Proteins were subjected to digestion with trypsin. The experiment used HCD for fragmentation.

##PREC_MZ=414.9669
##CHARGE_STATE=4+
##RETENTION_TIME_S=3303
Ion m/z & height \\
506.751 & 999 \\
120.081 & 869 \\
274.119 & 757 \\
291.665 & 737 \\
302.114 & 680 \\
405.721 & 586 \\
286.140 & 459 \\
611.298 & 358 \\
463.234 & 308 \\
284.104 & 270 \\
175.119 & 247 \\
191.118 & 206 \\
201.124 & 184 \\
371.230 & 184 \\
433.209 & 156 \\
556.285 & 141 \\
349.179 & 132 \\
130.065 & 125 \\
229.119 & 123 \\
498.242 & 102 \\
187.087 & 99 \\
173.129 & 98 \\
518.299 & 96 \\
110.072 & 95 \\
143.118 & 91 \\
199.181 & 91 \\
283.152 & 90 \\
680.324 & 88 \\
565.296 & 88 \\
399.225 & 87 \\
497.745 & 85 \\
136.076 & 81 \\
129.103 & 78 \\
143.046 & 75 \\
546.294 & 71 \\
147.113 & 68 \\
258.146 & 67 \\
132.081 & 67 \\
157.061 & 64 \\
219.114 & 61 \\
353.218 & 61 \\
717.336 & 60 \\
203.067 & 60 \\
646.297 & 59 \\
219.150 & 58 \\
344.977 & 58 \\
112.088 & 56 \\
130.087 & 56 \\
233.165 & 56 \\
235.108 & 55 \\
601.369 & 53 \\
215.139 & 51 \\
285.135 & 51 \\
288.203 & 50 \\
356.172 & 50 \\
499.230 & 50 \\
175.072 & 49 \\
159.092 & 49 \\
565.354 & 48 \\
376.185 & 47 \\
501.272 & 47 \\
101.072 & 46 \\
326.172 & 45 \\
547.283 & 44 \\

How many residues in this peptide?
Peptide length = 15 residues.

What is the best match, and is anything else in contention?
LDGLFVSDLN[Deamidated]GGHRR
P(correct): 99%

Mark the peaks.
H immonium at 110.072; R-17 immonium at 112.088; F immonium at 120.081; internal SD-28 at 175.072; y1 at 175.119; a2 at 201.124; internal SD at 203.067; b2 at 229.119; a3 at 258.146; y5-17^2 at 283.152; b3 at 286.140; y5^2 at 291.665; y6^2 at 349.179; a4 at 371.230; b4 at 399.225; y7^2 at 405.721; internal DGLF at 433.209; y8^2 at 463.234; y9-18^2 at 497.745; y9-17^2 at 498.242; y9^2 at 506.751; a5 at 518.299; b5 at 546.294; y10-18^2 at 547.283; y10^2 at 556.285; y5-17 at 565.296; y6-17 at 680.324